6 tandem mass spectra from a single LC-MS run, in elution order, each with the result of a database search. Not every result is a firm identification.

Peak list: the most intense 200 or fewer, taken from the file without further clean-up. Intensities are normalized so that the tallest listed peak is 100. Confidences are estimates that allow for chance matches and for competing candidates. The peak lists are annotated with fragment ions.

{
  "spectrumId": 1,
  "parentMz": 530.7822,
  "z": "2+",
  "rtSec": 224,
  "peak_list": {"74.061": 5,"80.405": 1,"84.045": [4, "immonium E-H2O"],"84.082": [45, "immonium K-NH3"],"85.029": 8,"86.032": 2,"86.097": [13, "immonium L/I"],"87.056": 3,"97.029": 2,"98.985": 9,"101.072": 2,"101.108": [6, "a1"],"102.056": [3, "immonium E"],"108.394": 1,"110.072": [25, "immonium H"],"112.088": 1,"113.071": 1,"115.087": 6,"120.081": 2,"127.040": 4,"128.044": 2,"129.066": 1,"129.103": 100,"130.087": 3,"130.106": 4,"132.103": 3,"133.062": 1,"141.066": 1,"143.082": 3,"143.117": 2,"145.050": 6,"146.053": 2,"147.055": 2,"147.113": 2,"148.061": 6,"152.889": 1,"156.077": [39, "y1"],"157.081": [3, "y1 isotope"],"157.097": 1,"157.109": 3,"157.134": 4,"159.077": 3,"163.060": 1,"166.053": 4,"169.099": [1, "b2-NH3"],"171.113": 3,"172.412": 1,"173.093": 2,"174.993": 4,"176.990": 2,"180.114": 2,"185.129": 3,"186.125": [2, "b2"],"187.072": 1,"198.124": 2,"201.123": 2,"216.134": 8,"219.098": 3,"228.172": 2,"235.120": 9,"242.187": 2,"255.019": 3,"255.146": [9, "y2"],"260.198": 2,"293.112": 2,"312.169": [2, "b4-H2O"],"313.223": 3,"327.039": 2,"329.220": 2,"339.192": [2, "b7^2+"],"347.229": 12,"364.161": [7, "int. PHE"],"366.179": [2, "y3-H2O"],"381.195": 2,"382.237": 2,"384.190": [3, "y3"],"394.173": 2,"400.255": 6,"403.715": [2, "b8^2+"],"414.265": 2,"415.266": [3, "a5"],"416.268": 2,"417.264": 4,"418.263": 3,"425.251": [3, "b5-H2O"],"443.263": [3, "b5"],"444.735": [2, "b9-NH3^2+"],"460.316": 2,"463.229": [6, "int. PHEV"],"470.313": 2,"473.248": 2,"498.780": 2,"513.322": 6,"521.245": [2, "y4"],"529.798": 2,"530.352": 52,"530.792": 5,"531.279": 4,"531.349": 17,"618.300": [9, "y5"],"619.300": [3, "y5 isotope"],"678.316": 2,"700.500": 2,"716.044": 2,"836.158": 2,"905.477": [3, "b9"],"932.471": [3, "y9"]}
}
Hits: {"KGGSIPHEVH": 0.99}
Formula: C46H73N15O14 | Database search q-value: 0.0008

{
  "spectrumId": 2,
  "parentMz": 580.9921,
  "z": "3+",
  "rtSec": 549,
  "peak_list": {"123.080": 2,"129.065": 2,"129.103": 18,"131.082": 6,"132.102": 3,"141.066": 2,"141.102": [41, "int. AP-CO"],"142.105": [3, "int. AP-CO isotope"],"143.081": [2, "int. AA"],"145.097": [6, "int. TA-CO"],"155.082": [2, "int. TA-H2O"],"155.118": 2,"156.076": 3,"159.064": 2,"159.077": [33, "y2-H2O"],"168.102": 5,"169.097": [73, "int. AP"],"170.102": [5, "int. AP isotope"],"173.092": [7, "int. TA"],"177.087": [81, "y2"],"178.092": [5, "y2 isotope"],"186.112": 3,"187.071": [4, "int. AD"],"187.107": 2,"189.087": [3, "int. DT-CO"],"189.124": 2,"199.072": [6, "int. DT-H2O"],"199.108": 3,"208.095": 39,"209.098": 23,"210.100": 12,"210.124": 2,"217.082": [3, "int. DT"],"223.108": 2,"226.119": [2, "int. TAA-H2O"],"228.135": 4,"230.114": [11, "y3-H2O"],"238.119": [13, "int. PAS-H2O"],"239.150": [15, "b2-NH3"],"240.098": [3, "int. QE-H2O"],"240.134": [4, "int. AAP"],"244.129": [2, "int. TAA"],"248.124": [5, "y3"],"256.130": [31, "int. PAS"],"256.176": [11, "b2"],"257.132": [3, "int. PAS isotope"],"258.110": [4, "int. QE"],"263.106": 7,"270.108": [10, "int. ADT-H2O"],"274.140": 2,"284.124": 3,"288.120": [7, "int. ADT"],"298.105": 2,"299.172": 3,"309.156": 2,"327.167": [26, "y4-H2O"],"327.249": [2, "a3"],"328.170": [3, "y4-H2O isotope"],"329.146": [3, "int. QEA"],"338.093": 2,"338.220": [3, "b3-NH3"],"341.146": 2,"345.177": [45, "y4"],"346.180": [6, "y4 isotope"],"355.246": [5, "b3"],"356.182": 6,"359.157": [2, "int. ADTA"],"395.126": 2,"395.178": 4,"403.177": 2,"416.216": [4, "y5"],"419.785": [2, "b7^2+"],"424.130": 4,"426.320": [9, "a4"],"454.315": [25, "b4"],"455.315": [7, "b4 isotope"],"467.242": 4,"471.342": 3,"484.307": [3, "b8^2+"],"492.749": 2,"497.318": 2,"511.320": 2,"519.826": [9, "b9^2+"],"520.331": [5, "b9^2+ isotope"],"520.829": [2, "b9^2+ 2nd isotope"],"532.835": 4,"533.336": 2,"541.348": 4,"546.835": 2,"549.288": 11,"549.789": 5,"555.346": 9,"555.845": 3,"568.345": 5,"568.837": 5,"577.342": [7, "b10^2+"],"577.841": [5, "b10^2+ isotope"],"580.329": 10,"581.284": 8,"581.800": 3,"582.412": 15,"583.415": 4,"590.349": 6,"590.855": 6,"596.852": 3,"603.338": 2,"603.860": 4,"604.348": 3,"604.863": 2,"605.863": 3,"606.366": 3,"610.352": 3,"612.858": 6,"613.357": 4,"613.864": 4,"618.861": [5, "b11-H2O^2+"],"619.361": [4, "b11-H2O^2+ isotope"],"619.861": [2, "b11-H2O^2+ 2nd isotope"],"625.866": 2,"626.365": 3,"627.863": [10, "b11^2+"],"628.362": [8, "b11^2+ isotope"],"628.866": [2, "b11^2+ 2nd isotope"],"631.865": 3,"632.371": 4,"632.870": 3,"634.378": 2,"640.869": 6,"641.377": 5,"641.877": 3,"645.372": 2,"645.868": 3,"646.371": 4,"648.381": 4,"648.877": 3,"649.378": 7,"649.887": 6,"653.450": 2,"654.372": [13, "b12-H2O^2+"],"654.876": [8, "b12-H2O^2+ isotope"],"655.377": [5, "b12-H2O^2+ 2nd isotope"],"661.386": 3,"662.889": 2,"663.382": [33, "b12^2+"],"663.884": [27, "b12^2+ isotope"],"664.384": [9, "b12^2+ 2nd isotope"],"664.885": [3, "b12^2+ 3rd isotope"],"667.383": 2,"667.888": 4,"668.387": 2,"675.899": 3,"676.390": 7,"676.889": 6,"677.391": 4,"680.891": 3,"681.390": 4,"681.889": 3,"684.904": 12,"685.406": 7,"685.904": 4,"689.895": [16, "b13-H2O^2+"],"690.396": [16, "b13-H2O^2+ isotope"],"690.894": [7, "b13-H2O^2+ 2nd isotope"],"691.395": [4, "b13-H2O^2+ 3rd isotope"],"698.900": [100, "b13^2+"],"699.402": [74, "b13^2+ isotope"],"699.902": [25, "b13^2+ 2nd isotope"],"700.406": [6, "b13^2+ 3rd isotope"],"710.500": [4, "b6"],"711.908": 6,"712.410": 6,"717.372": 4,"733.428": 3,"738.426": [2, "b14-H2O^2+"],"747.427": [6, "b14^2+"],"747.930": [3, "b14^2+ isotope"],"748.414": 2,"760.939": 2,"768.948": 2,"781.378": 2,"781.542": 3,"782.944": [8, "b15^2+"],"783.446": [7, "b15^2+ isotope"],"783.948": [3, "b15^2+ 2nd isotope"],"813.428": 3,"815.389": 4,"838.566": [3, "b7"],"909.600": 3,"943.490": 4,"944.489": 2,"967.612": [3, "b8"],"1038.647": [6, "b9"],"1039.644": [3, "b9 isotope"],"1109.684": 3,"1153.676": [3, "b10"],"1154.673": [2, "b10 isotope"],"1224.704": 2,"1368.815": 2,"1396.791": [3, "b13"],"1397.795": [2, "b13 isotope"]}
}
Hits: {"VRVVKKQEADTAAPASA": 0.99}
Formula: C74H129N23O25 | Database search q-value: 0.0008

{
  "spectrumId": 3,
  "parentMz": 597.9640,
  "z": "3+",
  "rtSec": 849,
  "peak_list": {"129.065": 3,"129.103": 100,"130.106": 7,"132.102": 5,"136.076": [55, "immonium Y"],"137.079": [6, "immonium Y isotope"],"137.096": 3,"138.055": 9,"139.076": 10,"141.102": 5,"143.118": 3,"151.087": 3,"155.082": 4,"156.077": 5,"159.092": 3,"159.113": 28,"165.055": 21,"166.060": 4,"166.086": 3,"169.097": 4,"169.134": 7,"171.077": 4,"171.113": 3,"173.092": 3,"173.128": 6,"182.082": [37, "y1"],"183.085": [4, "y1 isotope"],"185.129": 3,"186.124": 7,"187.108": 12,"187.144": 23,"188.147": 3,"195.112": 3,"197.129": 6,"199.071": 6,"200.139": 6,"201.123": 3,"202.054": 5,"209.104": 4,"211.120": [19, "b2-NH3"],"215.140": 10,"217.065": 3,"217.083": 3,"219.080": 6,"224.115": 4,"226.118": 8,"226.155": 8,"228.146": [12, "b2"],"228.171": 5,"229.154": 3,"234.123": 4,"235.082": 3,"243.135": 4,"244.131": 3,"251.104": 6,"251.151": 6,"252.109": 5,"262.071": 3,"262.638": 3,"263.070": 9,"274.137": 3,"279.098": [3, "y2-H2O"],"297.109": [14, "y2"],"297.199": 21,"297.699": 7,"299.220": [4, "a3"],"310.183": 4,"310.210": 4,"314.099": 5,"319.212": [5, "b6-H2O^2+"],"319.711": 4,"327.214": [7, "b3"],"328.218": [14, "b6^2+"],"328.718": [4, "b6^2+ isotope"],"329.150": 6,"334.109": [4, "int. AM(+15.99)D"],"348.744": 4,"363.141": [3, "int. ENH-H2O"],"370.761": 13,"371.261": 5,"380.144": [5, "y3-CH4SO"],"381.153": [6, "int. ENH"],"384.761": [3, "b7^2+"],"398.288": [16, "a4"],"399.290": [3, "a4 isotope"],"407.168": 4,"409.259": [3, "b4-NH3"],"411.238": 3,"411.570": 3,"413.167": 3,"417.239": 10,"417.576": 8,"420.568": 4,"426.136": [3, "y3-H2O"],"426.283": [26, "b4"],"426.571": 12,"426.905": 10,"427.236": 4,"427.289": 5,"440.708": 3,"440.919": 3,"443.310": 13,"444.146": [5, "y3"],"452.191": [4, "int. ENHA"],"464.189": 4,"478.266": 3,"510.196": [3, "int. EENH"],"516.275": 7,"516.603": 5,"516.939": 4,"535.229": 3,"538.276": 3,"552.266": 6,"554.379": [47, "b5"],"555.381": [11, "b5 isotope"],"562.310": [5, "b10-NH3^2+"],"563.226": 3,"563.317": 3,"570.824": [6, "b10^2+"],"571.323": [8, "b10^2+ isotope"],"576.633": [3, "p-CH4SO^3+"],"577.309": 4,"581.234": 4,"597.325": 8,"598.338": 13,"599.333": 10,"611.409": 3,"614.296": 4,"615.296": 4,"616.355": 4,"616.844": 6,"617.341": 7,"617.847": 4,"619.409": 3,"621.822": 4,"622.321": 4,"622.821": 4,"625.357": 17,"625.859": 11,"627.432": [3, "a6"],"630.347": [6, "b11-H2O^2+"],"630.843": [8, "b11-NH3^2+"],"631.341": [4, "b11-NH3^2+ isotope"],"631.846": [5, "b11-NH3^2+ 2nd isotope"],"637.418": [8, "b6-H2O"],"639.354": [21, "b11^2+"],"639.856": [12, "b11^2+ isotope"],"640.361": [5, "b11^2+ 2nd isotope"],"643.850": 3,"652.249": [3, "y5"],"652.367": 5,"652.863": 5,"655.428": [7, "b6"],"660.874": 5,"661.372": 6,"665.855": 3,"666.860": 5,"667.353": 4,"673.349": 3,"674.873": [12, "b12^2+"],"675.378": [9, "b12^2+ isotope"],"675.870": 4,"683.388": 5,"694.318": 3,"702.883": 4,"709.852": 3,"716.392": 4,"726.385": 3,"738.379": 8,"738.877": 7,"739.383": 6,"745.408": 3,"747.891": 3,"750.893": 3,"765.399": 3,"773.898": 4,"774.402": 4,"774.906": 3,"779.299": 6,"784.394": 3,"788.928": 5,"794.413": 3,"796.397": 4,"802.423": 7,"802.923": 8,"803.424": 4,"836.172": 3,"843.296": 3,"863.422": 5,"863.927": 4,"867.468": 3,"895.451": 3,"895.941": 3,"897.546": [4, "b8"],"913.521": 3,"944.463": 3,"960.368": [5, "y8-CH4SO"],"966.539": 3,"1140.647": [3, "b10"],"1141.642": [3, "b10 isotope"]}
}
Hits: {"ARVVKTLEENHAM(+15.99)DY": 0.99}
Formula: C76H122N22O26S | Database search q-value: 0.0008

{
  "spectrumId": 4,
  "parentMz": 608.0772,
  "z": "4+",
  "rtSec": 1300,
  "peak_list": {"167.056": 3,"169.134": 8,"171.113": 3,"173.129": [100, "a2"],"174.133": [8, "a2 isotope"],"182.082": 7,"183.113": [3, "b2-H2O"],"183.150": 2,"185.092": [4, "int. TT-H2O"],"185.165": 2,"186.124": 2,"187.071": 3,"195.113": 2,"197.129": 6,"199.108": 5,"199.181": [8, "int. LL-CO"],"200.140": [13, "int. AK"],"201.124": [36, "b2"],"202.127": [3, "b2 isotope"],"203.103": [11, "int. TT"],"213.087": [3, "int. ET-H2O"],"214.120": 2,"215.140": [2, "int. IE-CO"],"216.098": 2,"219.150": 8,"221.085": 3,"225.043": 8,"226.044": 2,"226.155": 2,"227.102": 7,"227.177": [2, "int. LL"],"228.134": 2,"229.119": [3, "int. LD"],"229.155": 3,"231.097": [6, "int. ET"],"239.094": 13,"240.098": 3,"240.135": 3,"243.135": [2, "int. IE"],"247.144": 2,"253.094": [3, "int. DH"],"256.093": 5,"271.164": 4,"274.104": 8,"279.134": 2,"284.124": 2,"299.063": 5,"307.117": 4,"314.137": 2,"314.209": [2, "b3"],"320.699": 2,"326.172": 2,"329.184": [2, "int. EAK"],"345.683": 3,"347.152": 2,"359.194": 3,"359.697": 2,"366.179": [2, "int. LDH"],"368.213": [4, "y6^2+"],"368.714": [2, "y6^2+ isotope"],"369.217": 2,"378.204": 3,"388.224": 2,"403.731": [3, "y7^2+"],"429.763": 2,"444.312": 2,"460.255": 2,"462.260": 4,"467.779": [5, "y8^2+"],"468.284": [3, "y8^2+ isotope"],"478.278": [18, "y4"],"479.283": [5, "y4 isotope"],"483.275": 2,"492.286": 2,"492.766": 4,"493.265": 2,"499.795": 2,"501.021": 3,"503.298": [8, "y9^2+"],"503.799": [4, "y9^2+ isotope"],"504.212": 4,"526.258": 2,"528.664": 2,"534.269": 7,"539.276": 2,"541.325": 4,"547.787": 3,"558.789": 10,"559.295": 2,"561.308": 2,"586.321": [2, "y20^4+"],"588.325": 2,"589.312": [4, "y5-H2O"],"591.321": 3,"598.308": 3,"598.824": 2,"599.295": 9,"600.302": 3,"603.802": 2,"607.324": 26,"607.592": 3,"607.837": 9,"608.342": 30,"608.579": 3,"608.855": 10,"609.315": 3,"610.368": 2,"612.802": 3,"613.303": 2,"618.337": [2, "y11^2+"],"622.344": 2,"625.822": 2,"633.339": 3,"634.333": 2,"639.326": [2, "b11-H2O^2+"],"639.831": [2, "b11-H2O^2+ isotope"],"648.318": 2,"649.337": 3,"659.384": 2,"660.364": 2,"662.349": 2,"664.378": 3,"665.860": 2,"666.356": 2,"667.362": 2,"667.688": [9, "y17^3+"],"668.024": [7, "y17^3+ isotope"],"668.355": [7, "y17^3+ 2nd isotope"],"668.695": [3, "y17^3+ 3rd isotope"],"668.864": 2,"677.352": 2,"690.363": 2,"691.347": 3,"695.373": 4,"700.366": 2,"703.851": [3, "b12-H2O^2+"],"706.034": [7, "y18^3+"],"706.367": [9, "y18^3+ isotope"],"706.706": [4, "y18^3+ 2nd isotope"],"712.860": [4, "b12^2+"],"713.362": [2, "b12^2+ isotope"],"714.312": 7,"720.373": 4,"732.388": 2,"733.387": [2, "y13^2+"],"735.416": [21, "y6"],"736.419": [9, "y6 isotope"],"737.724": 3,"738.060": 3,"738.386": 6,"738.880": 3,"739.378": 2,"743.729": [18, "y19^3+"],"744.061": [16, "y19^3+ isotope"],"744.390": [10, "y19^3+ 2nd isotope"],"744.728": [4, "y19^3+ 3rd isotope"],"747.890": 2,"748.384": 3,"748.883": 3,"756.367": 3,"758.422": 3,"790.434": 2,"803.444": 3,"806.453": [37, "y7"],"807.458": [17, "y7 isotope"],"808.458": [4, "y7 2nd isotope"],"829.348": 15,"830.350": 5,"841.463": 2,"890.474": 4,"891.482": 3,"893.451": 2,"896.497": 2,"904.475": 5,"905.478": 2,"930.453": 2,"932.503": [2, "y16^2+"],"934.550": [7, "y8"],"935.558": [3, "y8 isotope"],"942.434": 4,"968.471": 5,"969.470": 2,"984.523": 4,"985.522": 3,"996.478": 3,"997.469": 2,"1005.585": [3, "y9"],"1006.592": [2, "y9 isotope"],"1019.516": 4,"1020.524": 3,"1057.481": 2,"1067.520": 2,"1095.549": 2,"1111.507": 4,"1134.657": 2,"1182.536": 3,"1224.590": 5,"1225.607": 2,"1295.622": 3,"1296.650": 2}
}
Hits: {"SLLDHERIETTEAKAKEVRGF": 0.99}
Formula: C105H173N31O35 | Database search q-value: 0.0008

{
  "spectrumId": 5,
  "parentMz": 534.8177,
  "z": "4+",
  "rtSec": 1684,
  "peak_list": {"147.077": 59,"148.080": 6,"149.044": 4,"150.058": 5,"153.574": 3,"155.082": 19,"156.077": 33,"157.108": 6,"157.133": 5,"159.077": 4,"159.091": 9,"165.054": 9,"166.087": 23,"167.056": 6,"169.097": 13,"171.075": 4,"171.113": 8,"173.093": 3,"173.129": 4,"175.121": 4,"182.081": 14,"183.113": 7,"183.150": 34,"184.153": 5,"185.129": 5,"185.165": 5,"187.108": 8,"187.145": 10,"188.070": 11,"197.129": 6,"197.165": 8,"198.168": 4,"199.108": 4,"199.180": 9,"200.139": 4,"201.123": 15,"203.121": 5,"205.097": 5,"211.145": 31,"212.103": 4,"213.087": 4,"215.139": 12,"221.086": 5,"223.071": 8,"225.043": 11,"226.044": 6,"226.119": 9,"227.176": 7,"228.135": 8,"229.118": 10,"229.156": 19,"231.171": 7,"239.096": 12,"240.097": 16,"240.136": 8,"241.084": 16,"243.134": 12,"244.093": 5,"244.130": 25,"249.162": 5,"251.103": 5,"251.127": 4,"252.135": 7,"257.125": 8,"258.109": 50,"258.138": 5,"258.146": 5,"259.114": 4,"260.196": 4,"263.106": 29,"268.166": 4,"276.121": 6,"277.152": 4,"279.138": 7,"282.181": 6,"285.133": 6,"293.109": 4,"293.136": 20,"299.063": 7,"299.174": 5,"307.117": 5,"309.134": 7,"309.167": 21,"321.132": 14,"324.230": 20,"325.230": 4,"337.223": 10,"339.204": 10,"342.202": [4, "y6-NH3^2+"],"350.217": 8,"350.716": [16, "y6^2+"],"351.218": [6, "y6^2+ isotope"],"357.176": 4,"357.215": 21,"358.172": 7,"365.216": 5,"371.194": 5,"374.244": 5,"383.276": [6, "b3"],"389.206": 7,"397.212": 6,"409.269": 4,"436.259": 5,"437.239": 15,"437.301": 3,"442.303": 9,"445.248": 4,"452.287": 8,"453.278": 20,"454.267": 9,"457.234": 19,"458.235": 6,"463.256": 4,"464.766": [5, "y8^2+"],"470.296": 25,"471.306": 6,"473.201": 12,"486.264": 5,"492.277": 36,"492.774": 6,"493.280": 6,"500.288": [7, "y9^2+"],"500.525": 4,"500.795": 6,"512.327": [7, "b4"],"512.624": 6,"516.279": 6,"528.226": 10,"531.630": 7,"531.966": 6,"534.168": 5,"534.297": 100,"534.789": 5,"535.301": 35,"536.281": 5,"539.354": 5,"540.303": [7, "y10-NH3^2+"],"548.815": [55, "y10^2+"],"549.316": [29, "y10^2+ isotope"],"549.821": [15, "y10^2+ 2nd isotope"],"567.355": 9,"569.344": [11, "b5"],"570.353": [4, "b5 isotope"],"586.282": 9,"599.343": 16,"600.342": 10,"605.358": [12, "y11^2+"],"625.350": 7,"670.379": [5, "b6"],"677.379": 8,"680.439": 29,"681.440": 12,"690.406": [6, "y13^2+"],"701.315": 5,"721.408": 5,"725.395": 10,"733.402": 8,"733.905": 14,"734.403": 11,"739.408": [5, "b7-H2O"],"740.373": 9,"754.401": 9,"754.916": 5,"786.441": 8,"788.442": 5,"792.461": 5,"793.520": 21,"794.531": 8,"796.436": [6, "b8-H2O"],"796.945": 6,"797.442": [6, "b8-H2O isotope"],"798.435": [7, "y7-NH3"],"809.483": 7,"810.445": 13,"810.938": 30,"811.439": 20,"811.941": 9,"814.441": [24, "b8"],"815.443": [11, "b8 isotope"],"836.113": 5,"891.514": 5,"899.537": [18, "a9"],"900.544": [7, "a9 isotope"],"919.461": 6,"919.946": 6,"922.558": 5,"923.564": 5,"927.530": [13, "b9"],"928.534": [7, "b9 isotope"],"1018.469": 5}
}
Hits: {"RLLEGTSGIIPAIDQAGRRL": 0.90}
Formula: C92H162N30O28 | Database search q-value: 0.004

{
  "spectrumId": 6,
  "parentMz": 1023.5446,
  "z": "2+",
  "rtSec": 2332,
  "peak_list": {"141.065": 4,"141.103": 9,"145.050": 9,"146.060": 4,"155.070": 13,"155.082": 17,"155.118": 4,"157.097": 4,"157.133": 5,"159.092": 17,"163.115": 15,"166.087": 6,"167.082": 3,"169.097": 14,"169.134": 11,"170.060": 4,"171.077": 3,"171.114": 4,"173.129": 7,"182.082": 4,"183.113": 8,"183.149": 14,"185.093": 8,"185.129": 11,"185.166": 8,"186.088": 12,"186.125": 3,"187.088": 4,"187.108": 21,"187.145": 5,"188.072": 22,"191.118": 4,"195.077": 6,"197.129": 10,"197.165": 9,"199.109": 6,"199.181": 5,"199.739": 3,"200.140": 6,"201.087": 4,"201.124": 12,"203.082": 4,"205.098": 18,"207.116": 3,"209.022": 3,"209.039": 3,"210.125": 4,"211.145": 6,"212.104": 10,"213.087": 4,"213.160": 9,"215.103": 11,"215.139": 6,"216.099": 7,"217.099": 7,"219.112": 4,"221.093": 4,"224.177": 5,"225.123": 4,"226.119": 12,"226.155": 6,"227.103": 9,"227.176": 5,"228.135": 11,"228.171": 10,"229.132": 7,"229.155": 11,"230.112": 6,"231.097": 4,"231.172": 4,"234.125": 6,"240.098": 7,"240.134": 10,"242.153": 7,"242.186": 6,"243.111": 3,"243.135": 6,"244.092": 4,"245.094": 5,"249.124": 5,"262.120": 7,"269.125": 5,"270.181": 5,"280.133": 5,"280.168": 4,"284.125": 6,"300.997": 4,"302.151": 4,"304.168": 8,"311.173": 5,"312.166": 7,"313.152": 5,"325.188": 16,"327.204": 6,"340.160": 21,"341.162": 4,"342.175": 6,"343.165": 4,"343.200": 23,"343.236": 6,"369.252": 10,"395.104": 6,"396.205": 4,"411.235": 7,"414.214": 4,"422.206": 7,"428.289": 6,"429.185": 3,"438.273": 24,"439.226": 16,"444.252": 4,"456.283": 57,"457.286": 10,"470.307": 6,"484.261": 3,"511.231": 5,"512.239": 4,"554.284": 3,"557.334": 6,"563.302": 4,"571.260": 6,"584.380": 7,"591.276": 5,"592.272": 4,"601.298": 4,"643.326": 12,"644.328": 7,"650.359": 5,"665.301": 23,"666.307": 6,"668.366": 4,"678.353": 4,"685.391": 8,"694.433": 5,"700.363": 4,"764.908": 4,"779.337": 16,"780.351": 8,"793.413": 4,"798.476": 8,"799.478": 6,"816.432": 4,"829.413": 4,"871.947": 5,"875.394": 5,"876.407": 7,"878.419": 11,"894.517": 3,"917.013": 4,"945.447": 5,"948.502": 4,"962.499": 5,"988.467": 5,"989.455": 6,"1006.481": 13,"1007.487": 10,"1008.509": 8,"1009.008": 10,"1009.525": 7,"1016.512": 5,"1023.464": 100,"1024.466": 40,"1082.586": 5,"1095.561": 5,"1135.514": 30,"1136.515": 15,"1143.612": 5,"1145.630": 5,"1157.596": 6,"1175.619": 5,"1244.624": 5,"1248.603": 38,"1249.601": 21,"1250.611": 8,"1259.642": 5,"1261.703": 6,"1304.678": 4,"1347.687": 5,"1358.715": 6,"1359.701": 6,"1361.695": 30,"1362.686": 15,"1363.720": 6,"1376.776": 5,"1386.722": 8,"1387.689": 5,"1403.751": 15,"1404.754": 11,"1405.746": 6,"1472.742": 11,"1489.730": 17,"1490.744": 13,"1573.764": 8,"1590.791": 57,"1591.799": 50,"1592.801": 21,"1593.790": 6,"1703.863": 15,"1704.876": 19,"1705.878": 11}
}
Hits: none found

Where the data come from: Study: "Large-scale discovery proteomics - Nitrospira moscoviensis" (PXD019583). Species sampled: Nitrospira moscoviensis. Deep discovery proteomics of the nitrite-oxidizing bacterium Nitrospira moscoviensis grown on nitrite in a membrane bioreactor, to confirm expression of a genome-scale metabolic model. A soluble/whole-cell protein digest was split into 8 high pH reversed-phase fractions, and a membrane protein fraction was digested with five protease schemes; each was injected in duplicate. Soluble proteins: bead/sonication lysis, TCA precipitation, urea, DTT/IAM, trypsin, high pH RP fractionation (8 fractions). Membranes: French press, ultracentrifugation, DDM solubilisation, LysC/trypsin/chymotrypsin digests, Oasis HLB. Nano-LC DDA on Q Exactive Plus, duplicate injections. The sample: strain: M-1; genome: NZ_CP011801.1; material: cells; medium: NOB mineral salts medium with nitrite; setting: membrane bioreactor, steady state; extract: membrane protein fraction (DDM solubilised). Proteins were subjected to digestion with chymotrypsin.